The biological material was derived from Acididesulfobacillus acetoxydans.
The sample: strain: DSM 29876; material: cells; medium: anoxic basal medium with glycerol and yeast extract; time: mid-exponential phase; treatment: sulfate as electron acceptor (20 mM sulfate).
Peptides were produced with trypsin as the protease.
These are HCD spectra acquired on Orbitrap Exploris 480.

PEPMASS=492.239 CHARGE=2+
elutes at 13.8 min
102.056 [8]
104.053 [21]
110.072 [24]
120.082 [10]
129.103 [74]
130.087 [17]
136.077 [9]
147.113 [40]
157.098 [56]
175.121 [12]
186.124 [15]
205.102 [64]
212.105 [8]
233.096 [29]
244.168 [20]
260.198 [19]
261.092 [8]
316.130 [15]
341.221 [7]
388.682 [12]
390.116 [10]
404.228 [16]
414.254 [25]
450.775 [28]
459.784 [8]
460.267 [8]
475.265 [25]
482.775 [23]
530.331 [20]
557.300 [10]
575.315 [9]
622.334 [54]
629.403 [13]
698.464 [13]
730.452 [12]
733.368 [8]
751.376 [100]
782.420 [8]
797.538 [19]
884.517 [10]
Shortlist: {"TMEFATQR": "99%"}
Modified residues: none | Elemental formula: C41H66N12O14S | Calculated monoisotopic mass: 982.4542 Da | Matched intensity: 39% | Backbone bonds with an ion: 5 of 7 | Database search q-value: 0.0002 | Species: Acididesulfobacillus acetoxydans | Measured neutral mass: 982.463 Da
Annotation: 102.06 (imm(E)), 104.05 (imm(M)), 120.08 (imm(F)), 175.12 (y1), 205.10 (a2), 233.10 (b2), 404.23 (y3), 475.27 (y4), 622.33 (y5), 733.37 (y6-H2O), 751.38 (y6)